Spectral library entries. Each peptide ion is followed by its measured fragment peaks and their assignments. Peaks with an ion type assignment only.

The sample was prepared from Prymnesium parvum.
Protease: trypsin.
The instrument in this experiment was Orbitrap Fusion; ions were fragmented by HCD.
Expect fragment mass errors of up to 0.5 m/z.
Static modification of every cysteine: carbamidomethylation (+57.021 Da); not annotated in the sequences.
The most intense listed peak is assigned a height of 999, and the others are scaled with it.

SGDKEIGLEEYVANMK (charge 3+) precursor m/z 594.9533
136.10=999 (immonium Y),145.08=80 (b2),147.17=174 (y1),259.12=165 (b5++),278.12=179 (y2),374.18=130 (y3-H2O),388.22=102 (b4),392.18=328 (y3)
393.15=81 (y3 M+1),463.23=604 (y4),499.26=115 (b5-H2O),517.25=155 (b5),562.32=537 (y5),630.37=141 (b6),669.46=78 (b7-H2O),670.34=93 (b7-NH3)
687.37=573 (b7),725.35=332 (y6),800.46=303 (b8),836.37=90 (y7-H2O),854.49=128 (y7),929.54=118 (b9),966.42=105 (y8-NH3),1058.49=93 (b10)
How sure: 0.99

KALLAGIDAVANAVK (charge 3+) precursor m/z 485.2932
129.09=999 (y1-H2O),147.15=177 (y1),157.10=320 (b3++),183.10=113 (b2-NH3),246.16=87 (y2),317.18=105 (y3),426.32=174 (b4),431.24=204 (y4)
432.06=78 (y4 M+1),497.29=99 (b5),502.34=337 (y5),554.35=271 (b6),601.30=232 (y6),672.42=77 (y7),787.47=116 (y8)
How sure: 0.99

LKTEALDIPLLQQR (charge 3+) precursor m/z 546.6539
175.10=226 (y1),242.13=280 (b2),272.66=81 (y4++ or b5++),303.32=105 (y2),414.25=114 (y3-NH3),431.25=393 (y3),526.25=93 (b5-NH3 or y4-H2O),544.42=999 (y4)
657.40=573 (y5),754.48=869 (y6),771.47=295 (b7),884.53=150 (b8)
How sure: 0.99

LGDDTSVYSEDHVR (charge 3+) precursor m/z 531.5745
136.04=722 (immonium Y),143.13=454 (a2),171.14=559 (b2),175.06=524 (y1),258.16=150 (a3),274.19=123 (y2),286.14=380 (b3),383.13=136 (b4-H2O)
401.13=379 (b4),411.26=840 (y3),412.22=224 (y3 M+1),526.22=116 (y4),655.29=252 (y5),742.35=674 (y6),905.50=999 (y7),1091.53=163 (y9)
How sure: 0.99

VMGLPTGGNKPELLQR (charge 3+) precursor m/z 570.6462
157.21=55 (y1-H2O),175.14=260 (y1),201.16=83 (b4++),203.20=999 (a2),231.14=468 (b2),288.10=942 (b3),373.22=291 (a4),401.19=65 (b4)
416.23=60 (y3),529.33=74 (y4),556.27=165 (y10++),606.92=137 (y11++),646.37=51 (y12-H2O++),655.37=969 (y12++),713.35=48 (b8),740.45=200 (y14++)
755.46=734 (y6),806.21=54 (y15++),1111.63=179 (y10),1212.75=83 (y11),1309.69=64 (y12)
How sure: 0.99